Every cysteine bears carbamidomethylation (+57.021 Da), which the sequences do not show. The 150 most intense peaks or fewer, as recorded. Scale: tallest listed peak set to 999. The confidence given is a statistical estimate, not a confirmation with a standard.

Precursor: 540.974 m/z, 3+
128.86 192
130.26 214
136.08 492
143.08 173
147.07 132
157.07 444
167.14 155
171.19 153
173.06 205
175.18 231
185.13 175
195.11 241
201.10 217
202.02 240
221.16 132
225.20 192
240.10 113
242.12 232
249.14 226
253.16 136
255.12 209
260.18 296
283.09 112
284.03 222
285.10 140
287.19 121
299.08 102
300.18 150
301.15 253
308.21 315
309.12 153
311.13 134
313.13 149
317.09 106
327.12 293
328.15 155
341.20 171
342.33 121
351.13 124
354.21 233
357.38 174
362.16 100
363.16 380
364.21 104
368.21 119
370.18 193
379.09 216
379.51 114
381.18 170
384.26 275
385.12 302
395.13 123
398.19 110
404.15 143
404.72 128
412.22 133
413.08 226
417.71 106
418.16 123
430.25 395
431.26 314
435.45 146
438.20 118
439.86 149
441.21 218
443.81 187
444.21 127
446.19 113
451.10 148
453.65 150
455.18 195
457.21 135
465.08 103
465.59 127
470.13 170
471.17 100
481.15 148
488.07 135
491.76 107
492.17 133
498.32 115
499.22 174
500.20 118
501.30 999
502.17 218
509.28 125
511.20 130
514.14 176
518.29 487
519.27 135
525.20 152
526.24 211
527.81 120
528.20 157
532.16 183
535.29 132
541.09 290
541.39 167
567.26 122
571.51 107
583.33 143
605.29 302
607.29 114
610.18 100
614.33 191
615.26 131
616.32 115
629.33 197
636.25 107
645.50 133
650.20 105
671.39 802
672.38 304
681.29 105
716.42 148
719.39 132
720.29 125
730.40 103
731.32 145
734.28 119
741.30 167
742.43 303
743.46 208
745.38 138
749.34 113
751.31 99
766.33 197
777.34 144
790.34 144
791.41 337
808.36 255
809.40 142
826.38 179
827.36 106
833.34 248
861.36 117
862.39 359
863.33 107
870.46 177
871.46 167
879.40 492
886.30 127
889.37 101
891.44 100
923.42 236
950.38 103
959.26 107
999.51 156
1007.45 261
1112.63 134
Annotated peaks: 147.07 (y1); 202.02 (b2); 260.18 (y2); 308.21 (y6²⁺); 404.72 (b8²⁺); 430.25 (y4); 501.30 (y5); 502.17 (y5+i); 509.28 (b5); 605.29 (b6-NH3); 614.33 (y6); 671.39 (y7); 672.38 (y7+i); 681.29 (b15²⁺); 734.28 (b7-NH3); 742.43 (y8); 751.31 (b7); 808.36 (b8); 809.40 (b8+i); 870.46 (y10); 879.40 (b9); 950.38 (b10); 999.51 (y11); 1007.45 (b11); 1112.63 (y12)
Putative peptide: SNIGHLEGAAGIAGLIK [0.99]
Matched intensity: 24% | Cleavages seen: 12 of 16 | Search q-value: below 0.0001 | From protein: Beta-ketoacyl synthase (Tery_3819, Q10Y11) | Position in protein: 356-372 | Organism: Trichodesmium erythraeum | Measured neutral mass: 1619.900 Da | Residues the ladder does not order: S1-N2, I3-H5, G14-L15

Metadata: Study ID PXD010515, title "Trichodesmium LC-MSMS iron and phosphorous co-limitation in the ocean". Source organism: Trichodesmium erythraeum IMS101. Recorded for this sample: strain: IMS101. Proteolysis was carried out with trypsin. Run on Orbitrap Fusion. MS2 resolution: low (0.5 m/z tolerance).